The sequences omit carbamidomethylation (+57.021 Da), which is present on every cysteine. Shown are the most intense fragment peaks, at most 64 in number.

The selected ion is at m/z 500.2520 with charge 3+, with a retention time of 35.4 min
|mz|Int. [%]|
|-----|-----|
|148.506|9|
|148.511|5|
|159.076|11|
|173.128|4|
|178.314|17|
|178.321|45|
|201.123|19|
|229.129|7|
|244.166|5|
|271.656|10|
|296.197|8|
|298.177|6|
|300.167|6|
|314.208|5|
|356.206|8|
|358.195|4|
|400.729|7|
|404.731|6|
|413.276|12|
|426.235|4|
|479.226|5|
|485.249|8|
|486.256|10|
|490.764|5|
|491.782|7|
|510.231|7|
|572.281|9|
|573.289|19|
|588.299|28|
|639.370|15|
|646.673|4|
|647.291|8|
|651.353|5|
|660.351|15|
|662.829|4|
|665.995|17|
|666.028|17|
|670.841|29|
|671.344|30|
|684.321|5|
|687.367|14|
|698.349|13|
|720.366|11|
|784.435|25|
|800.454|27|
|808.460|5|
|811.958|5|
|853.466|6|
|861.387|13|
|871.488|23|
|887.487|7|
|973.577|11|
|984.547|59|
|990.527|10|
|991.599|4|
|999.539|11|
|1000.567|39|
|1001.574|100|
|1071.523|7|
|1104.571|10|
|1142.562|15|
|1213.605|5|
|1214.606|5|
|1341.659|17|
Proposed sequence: SAGYNHVDLPAAQR
Estimated confidence: 99%
Formula: C64H99N21O21
Monoisotopic mass: 1497.7324 Da
Precursor mass error: +1.2 ppm
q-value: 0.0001
Neutral mass: 1497.734 Da
Order not fixed by the main ion series: G3-Y4, V7-D8
Interpreted peaks:
271.656 y5++
670.841 y12++
358.195 z3
639.370 z6
853.466 z8
990.527 z9
1104.571 z10
698.349 z13++
159.076 b2
479.226 b9++
510.231 c5
647.291 c6
861.387 c8
1071.523 c10
1142.562 c11
1213.605 c12
1341.659 c13
356.206 y3-H2O
671.344 y12++ 13C
1214.606 c12 13C

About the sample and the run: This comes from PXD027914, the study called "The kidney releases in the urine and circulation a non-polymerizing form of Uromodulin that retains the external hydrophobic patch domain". Conditions of this sample: organism: Homo sapiens; method: Orbitrap Fusion Lumos, trypsin digest, EThcD. Cleaved with trypsin. MS/MS fragmentation: EThcD.